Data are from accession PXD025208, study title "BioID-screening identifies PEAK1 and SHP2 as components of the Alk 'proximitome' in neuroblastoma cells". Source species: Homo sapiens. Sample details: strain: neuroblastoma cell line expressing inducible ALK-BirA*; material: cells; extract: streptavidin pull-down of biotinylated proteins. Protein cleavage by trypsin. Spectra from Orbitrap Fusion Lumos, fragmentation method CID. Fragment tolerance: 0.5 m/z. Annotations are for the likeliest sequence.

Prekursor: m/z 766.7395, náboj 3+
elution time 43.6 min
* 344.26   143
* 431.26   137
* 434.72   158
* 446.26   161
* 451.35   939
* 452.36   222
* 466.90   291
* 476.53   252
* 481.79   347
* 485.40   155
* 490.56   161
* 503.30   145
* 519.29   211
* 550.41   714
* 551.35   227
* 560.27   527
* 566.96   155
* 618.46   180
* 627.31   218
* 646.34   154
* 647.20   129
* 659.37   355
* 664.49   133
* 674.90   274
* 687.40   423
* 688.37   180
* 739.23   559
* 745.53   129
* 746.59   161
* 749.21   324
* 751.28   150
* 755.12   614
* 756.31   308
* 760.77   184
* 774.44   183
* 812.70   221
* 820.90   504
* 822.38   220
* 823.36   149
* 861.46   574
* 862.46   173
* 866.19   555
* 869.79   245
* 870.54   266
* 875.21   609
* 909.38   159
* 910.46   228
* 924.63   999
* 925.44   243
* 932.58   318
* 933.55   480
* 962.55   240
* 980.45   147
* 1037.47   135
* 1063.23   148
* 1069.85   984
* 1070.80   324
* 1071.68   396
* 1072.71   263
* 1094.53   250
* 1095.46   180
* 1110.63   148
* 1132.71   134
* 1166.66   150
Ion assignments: 451.35 (y1 +K(+304.21)); 550.41 (y2 +V); 687.40 (y3 +H); 344.26 (y3(2+)); 861.46 (y5 +SS); 431.26 (y5(2+)); 932.58 (y6 +A); 466.90 (y6(2+)); 1132.71 (y8 +SI); 566.96 (y8(2+)); 739.23 (y12(2+)); 664.49 (b3 +(+304.21)-ETE); 822.38 (b5 +SA); 909.38 (b6 +S); 980.45 (b7 +A); 1037.47 (b8 +G); 519.29 (b8(2+)); 1166.66 (b9 +E); 627.31 (b10(2+) +S); 875.21 (b15(2+)); 924.63 (b16(2+) +V); 646.34 (b3-H2O); 618.46 (b10-H2O(2+)); 674.90 (b11-H2O(2+)); 774.44 (y4 or y13(2+)); 760.77 (p-H2O(3+)); 452.36 (y1 M+1); 551.35 (y2 M+1); 688.37 (y3 M+1); 823.36 (b5 M+1); 862.46 (y5 M+1)
What it could be:
- (+304.21)-ETESASAGESIASSHVK(+304.21) 0.99
Mods: a TMTpro tag on the N-terminus and a TMTpro tag on K17
Elemental formula: C84[13C]14H162N22[15N]4O36
Theoretical neutral mass: 2297.1996 Da
Precursor mass error: -1.3 ppm
Explained intensity: 49%
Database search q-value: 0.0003
Source protein: Very large A-kinase anchor protein (CRYBG3, Q68DQ2)
Order not shown by the fragments: E1-E3, S4-A5